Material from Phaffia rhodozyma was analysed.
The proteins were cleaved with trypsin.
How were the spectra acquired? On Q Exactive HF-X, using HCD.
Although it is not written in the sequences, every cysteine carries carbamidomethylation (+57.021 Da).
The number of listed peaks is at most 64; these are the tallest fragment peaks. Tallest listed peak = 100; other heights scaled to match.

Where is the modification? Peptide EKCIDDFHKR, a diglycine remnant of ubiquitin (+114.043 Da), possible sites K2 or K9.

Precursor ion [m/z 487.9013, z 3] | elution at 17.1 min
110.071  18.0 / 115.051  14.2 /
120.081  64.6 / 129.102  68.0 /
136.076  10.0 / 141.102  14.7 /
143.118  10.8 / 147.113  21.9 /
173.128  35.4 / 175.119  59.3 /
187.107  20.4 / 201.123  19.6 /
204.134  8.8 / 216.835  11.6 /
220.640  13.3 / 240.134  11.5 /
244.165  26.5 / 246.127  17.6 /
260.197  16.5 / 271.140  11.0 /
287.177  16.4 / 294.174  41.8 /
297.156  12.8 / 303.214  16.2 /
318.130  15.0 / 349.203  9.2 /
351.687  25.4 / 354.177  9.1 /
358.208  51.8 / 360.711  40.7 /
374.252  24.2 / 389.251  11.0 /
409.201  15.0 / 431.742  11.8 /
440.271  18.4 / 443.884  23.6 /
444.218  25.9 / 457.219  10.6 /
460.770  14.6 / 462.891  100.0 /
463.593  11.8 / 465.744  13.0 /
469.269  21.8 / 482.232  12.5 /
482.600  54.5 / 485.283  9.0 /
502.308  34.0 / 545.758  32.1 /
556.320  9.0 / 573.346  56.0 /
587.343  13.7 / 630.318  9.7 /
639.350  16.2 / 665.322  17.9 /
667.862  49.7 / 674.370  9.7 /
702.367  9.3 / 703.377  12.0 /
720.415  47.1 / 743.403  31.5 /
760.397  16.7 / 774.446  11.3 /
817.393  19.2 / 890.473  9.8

Supporting ion data: y4(2+) at 294.174, y5(2+) at 351.687 and y8(2+) at 545.758. Fit: K2, not K9. The modified residue is K2: EK(+114.04)CIDDFHKR.

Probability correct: 99%
Ion assignments:
ion	m/z
Imm-F	120.081
y1	175.119
y4(2+)	294.174
y8(2+)	545.758
y5(2+)	351.687
y6	817.393
y3	440.271
Imm-H	110.071
y2	303.214
y6(2+)	409.201
y4	587.343
y3(2+)	220.640
y7(2+)	465.744
y5	702.367
b2-H2O	354.177